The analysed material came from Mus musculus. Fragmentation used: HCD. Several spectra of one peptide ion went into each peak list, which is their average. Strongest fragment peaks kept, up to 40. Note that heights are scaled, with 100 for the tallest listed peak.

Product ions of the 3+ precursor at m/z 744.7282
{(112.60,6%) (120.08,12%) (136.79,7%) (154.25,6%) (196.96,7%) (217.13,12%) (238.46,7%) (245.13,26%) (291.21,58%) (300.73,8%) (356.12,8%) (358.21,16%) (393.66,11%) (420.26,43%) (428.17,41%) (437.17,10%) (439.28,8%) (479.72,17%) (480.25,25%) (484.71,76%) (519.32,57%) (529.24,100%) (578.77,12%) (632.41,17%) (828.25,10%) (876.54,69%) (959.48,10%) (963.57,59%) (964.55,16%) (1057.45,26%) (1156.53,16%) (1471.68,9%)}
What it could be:
- (+144.10)-RAS(+79.97)SC(+57.02)SLAVISPFLVEK(+144.10), probability 0.40
- (+144.10)-RASS(+79.97)C(+57.02)SLAVISPFLVEK(+144.10), probability 0.40
- (+144.10)-RASSC(+57.02)S(+79.97)LAVISPFLVEK(+144.10), probability 0.15
Organism: Mus musculus
Marked peaks, assuming the first: b8 2+ 529.24, b7-H2O 2+ 484.71, y6 876.54, y7 963.57, y1 291.21, y3 519.32, y2 420.26, b6-H2O 2+ 428.17, int PF 245.13, b8 1057.45, b8-H3PO4 2+ 480.25, y4 632.41, b9 1156.53, int PFL 358.21, b9 2+ 578.77, int PF-CO 217.13, imm. F 120.08, b5 2+ 393.66, b8-H3PO4 959.48, b6 2+ 437.17